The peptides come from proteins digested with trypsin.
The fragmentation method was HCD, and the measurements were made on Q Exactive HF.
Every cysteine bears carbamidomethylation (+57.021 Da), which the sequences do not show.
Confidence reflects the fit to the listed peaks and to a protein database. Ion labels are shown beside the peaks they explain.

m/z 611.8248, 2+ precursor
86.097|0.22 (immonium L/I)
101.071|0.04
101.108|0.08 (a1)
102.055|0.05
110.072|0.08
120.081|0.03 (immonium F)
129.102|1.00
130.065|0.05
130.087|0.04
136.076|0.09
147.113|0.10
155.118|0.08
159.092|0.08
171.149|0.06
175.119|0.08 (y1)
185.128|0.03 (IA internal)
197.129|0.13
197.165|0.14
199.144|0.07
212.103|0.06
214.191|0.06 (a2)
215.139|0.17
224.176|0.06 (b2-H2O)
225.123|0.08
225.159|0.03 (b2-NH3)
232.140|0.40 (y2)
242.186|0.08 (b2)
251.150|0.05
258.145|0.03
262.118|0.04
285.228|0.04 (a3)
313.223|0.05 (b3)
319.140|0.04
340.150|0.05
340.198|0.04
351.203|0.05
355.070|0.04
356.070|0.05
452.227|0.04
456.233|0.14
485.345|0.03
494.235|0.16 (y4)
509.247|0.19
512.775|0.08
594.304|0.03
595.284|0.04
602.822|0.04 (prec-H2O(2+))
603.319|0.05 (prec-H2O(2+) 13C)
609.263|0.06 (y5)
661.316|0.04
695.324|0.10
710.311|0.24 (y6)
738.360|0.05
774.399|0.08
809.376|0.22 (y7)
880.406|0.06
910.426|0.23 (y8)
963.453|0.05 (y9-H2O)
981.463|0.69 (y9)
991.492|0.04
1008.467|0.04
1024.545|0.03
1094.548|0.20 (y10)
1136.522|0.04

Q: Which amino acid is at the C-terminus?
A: Arginine, i.e. R.

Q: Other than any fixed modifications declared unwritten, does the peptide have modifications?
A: No, none.

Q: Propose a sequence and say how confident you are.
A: KIATVTDFDGR, 0.99

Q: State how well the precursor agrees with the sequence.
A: Computed m/z 611.8250, giving -0.2 ppm error.

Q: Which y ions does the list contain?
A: y1, y2, y4, y5, y6, y7, y8, y9 and y10.